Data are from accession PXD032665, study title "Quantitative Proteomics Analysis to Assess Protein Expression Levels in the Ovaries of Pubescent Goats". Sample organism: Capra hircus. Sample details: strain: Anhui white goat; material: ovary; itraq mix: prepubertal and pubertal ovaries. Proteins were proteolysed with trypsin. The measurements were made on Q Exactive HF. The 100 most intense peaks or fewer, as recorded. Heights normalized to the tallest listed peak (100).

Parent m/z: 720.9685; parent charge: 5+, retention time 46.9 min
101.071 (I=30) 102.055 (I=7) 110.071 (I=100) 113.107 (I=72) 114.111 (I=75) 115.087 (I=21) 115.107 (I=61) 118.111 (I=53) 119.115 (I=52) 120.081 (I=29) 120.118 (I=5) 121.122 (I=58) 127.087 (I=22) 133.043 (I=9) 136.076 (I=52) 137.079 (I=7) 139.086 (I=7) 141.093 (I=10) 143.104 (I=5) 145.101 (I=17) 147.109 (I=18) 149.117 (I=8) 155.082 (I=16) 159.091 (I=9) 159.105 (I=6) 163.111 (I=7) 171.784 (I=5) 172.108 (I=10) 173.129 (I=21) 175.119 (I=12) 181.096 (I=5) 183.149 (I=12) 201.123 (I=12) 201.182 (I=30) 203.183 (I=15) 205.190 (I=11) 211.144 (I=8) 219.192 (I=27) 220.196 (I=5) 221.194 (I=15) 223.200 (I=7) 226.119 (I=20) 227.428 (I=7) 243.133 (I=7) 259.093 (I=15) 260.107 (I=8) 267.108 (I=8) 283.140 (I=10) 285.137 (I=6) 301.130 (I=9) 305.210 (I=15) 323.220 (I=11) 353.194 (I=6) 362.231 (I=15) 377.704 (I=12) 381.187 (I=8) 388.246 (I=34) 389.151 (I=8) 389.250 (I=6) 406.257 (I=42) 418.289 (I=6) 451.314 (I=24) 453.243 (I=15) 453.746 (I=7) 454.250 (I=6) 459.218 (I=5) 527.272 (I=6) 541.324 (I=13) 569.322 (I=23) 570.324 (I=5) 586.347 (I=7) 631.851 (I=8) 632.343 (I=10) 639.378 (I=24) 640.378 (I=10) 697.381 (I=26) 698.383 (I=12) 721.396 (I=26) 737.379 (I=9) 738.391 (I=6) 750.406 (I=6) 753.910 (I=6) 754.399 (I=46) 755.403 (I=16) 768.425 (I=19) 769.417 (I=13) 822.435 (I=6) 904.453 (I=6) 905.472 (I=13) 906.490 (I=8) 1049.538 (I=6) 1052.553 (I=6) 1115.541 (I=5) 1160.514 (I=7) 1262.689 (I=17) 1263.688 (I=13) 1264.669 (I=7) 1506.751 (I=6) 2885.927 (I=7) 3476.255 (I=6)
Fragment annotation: 451.314 = y1 +K[iTRAQ8plex]; 639.378 = y3 +GM; 768.425 = y4 +E; 905.472 = y5 +H; 453.243 = y5²⁺; 1052.553 = y6 +F; 1262.689 = y8 +PI; 631.851 = y8²⁺; 406.257 = b1 +[iTRAQ8plex]-T; 569.322 = b2 +Y; 697.381 = b3 +Q; 754.399 = b4 +G; 750.406 = y4-H2O; 737.379 = b4-NH3; 1049.538 = b7-NH3; 541.324 = a2; 283.140 = internal QGP; 381.187 = internal HSGV; 389.151 = internal EVC[Carbamidomethyl]; 101.071 = Q immonium; 102.055 = E immonium; 110.071 = H immonium; 133.043 = C(cam) immonium; 136.076 = Y immonium; 305.210 = intact tag; 113.107 = reporter ion; 114.111 = reporter ion; 115.107 = reporter ion; 118.111 = reporter ion; 119.115 = reporter ion; 120.118 = reporter ion; 121.122 = reporter ion; 137.079 = Y immonium M+1; 453.746 = y5²⁺ M+1; 454.250 = y5²⁺ M+2; 570.324 = b2 M+1; 640.378 = y3 M+1; 698.383 = b3 M+1; 755.403 = b4 M+1; 1263.688 = y8 M+1
Sequences that fit: {"[iTRAQ8plex]-TYQGPQSLEEVC[Carbamidomethyl]VYHSGVPIFHEGMK[iTRAQ8plex]": "90%"}
Precursor mass error: +1.6 ppm
Cleavages seen: 10 of 25
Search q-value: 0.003
Protein match: Cysteine and histidine-rich domain-containing protein 1 (CHORDC1, A0A452EHC4)
Taxon: Capra hircus
Precursor neutral mass: 3599.806 Da
Order taken from the database: P5-V18, P19-I20, G24-M25